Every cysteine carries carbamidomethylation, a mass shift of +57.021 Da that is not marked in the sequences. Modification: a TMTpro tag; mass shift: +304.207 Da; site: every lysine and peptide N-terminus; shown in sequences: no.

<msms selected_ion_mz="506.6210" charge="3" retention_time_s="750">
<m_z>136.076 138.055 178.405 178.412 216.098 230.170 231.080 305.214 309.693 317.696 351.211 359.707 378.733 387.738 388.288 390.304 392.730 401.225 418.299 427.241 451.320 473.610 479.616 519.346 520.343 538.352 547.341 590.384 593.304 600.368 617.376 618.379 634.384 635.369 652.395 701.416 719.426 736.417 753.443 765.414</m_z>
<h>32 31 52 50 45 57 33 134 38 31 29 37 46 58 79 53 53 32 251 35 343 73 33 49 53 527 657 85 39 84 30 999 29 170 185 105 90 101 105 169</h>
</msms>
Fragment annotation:
* 618.38 = b(3)
* 547.34 = b(2)
* 538.35 = y(2)
* 451.32 = y(1)
* 418.30 = b(1)
* 652.40 = y(3)
* 635.37 = y(3)-NH3
* 765.41 = b(4)
* 305.21 = whole tag
* 753.44 = y(4)
* 701.42 = b(4)-CH4SO
* 736.42 = y(4)-NH3
* 590.38 = a(3)
* 600.37 = b(3)-H2O
* 390.30 = a(1)
* 520.34 = y(2)-H2O
* 519.35 = a(2)
* 216.10 = TN internal
* 317.70 = y(3)-H2O++
* 634.38 = y(3)-H2O
Top candidate: LEAM(+15.99)TNSK
Match confidence: 99%
Elemental formula: C52[13C]14H114N12[15N]4O21S
Precursor mass error: -0.3 ppm
Share of listed intensity explained: 82%
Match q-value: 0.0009
Order taken from the database: none

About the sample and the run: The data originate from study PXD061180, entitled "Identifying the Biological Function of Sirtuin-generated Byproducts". Species: Homo sapiens. Conditions of this sample: strain: HCT116; material: cell lysate; extract: soluble fraction after 48-58 °C heat gradient; multiplexed treatments: water control, O-acetyl-ADP-ribose, ADP-ribose, nicotinamide, NAD, AMP (1 mM each). The digestion used trypsin. These are HCD spectra acquired on Orbitrap Fusion Lumos.